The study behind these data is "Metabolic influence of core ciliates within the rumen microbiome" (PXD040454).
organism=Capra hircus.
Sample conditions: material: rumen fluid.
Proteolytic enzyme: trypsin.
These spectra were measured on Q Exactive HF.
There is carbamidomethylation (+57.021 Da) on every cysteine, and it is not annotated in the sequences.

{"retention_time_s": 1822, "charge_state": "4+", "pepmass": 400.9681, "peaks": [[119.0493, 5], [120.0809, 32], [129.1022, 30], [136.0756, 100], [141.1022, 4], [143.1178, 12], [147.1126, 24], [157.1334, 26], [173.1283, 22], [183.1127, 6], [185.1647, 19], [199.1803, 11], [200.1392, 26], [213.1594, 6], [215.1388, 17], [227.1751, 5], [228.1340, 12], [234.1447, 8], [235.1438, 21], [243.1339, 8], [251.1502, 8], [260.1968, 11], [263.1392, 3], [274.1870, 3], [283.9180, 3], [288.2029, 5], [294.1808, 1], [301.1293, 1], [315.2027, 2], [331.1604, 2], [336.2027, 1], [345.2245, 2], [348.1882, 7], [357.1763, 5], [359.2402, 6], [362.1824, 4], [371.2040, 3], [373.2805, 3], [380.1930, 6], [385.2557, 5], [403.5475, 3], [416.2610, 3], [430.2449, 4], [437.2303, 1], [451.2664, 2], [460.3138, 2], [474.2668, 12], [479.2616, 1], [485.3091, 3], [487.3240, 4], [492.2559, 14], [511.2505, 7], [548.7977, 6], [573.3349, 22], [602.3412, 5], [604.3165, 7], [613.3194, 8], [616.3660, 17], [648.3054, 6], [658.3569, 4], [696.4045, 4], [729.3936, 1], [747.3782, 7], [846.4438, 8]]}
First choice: YVIEIHVVHYNSK
Confidence: 0.99
Modified residues: none
Molecular formula: C75H113N19O20
Error: +1.5 ppm
Bond coverage: 11 of 12
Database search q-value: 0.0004
Observed mass: 1599.843 Da
Residues whose order the peaks leave open: Y1-V2
Interpreted peaks:
136.0756: immonium Y
129.1022: y1-18
147.1126: y1
235.1438: a2
492.2559: y8^2
846.4438: y7
613.3194: y10^2
234.1447: y2
511.2505: y4
348.1882: y3
604.3165: y10-18^2
747.3782: y6
648.3054: y5
380.1930: internal EIH
548.7977: y9^2
362.1824: internal EIH-18
263.1392: b2
331.1604: y3-17
479.2616: internal EIHV
336.2027: internal HVV